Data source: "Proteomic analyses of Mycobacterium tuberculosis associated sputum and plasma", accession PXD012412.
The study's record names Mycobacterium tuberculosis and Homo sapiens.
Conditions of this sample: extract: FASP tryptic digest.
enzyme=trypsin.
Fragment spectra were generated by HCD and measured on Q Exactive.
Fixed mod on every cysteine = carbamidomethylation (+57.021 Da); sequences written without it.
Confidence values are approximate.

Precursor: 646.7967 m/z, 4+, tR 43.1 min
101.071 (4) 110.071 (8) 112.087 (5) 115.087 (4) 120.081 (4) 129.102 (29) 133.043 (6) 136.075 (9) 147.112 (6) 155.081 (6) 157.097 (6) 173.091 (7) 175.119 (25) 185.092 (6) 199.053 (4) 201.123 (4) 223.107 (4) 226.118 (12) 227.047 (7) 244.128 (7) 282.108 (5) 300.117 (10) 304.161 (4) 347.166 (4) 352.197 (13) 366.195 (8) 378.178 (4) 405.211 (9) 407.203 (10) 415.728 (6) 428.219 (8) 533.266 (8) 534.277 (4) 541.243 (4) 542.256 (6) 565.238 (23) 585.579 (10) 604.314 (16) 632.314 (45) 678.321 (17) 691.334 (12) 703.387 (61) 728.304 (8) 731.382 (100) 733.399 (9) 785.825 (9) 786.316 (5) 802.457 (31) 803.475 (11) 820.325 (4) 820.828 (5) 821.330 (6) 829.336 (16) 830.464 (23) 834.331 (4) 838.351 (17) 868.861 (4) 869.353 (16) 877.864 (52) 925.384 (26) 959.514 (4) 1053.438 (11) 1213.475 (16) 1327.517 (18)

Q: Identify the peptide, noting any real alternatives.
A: SYRPGAVVPSDKNCQSCLCTER 0.99

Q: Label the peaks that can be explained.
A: b7 = 731.38, a7 = 703.39, y14^2 = 877.86, b6 = 632.31, y7 = 925.38, y1 = 175.12, y4 = 565.24, y10 = 1327.52, y5 = 678.32, y6 = 838.35, y9 = 1213.48, y14-17^2 = 869.35, y13^2 = 829.34, int PGA = 226.12, y8 = 1053.44, y14^3 = 585.58, b3 = 407.20, int PSD = 300.12, y12^2 = 785.83, imm. Y = 136.08, y3 = 405.21, y11^2 = 728.30, b7^2 = 366.20, int DK = 244.13, y6-17 = 821.33, imm. C(cam) = 133.04, int PG = 155.08, b8^2 = 415.73, int PSDKN = 542.26, int PS = 185.09, int PS-28 = 157.10, y13-17^2 = 820.83, int PSD-18 = 282.11, imm. R-17 = 112.09, y13-18^2 = 820.33, y2 = 304.16, a2 = 223.11, y14-18^2 = 868.86, imm. Q = 101.07

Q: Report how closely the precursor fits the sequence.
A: A theoretical m/z of 646.7980 puts the error at -2.0 ppm.

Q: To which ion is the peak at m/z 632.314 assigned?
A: It is b6 at m/z 632.314: the first 6 residues (SYRPGA), charge 1+.

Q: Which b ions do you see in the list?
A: b3, b6, b7 and b8.